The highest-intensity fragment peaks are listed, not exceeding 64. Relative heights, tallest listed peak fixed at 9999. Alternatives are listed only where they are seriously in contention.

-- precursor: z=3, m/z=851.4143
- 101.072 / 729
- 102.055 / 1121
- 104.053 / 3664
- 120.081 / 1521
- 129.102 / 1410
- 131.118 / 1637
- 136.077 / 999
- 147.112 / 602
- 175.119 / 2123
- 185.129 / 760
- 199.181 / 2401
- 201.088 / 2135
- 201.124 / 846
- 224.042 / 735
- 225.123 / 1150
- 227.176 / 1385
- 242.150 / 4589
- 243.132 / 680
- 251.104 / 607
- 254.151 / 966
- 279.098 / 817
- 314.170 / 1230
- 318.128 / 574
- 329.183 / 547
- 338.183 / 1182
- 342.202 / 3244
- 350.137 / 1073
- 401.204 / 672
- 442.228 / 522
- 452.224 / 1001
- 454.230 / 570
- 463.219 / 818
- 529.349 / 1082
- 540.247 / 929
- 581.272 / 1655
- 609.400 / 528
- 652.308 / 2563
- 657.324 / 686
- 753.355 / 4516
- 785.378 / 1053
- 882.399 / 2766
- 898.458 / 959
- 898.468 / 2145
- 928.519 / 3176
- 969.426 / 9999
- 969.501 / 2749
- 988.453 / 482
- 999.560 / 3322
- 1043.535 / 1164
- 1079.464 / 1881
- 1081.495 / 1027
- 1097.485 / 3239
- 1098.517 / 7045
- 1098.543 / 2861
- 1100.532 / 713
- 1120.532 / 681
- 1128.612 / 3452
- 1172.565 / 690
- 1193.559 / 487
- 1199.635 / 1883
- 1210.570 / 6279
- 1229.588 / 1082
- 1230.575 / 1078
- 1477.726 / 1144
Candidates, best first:
  LQSEAQQLAEMILQSETAENYR	99%
Modified residues: none; Error: -0.5 ppm; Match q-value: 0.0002; Source protein: Regulatory protein YlbF (ylbF, O34412)
Annotation:
m/z 101.072: immonium Q
m/z 102.055: immonium E
m/z 104.053: immonium M
m/z 136.077: immonium Y
m/z 175.119: y1
m/z 185.129: int(LA)
m/z 199.181: int(IL-CO)
m/z 201.088: int(EA)
m/z 225.123: b2-NH3
m/z 227.176: int(IL)
m/z 242.150: b2
m/z 314.170: int(LAE)
m/z 318.128: int(SET)
m/z 329.183: b3
m/z 338.183: y2
m/z 442.228: int(QLAE)
m/z 452.224: y3
m/z 540.247: y9-H2O++
m/z 581.272: y4
m/z 652.308: y5
m/z 657.324: b6
m/z 753.355: y6
m/z 785.378: b7
m/z 882.399: y7
m/z 898.468: b8
m/z 969.426: y8
m/z 969.501: b9
m/z 1079.464: y9-H2O
m/z 1097.485: y9
m/z 1098.543: b10
m/z 1193.559: y10-NH3
m/z 1210.570: y10
m/z 1229.588: b11

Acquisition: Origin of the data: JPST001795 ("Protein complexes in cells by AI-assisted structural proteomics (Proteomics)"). The biological source of the sample is Bacillus subtilis subsp. subtilis str. 168. In-cell crosslinking mass spectrometry (DSSO crosslinker) and co-fractionation mass spectrometry were combined to identify protein–protein interactions in Bacillus subtilis 168. The interactions were then modelled with AlphaFold-Multimer. A whole-cell label-free proteome of untreated cells was used to estimate protein abundance. Cells lysed with lysozyme and sonication, proteins precipitated with chloroform/methanol, reduced, alkylated with acrylamide and digested with LysC/trypsin, then cleaned on C18 StageTips; 90 min reversed-phase nanoLC on a Q Exactive HF with HCD. The sample: strain: 168. Enzyme used for proteolysis: trypsin.